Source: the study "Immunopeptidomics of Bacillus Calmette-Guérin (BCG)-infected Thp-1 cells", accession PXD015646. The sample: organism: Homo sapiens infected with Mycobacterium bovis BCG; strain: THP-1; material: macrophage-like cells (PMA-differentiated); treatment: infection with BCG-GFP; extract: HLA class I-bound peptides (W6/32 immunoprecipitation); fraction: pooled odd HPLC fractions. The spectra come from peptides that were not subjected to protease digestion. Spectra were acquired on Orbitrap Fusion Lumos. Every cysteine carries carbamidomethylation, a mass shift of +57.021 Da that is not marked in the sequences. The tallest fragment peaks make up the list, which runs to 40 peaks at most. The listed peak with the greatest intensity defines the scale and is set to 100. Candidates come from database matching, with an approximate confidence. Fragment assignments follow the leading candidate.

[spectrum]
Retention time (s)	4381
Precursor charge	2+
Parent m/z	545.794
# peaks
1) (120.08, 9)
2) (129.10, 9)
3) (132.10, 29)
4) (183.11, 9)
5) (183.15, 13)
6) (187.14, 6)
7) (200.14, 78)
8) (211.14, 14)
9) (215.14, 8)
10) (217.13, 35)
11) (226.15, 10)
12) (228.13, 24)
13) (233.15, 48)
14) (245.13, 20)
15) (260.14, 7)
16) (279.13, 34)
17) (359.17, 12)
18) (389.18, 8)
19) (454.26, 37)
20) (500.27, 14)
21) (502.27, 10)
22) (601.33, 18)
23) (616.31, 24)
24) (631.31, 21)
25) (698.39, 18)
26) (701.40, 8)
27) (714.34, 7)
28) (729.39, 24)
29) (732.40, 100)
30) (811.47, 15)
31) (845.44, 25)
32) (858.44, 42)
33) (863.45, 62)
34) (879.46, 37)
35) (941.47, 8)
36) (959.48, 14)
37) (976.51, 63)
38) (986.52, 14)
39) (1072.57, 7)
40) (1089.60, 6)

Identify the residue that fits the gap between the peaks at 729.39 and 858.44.
The gap amounts to 129.05; the matching residue is glutamate (E) at residue mass 129.04.

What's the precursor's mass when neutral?
(m/z − 1.00728) × 2 = 1089.573 Da.

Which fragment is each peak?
{"y1": 132.10, "y2": 233.15, "y7": 863.45, "b2": 228.13, "b3": 359.17, "b5": 616.31, "b6": 729.39, "b7": 858.44, "b8": 959.48, "y2-H2O": 215.14, "y7-H2O": 845.44, "b8-H2O": 941.47, "a2": 200.14, "a6": 701.40, "int. MK": 260.14, "int. MKE": 389.18, "int. KEIE": 500.27, "int. LMKE": 502.27}

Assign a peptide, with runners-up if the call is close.
#1 NLMKEIETL [very strong]